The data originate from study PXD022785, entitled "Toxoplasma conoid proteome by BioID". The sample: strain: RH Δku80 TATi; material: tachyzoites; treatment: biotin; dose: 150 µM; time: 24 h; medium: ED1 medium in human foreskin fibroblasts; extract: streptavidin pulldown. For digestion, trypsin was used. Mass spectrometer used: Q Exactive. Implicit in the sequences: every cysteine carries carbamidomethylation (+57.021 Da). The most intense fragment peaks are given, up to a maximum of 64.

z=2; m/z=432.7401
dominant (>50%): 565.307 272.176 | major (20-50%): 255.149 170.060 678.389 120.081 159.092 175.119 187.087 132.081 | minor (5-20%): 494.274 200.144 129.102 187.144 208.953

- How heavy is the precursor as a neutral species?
  (m/z − 1.00728) × 2 = 863.466 Da.

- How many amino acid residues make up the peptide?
  7 amino acid residues.

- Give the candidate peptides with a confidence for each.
  WIATAFR
Reliability: secure
Competing matches: none in contention

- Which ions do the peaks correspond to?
  y1	175.119
y4	494.274
y5	565.307
y6	678.389
a2	272.176
Imm-F	120.081
Imm-W	159.092

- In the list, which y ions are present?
  y1, y4, y5 and y6.

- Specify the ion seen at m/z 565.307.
  Peak m/z 565.307 -> y5: the last 5 residues (ATAFR), charge 1+.

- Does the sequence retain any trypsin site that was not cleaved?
  None present.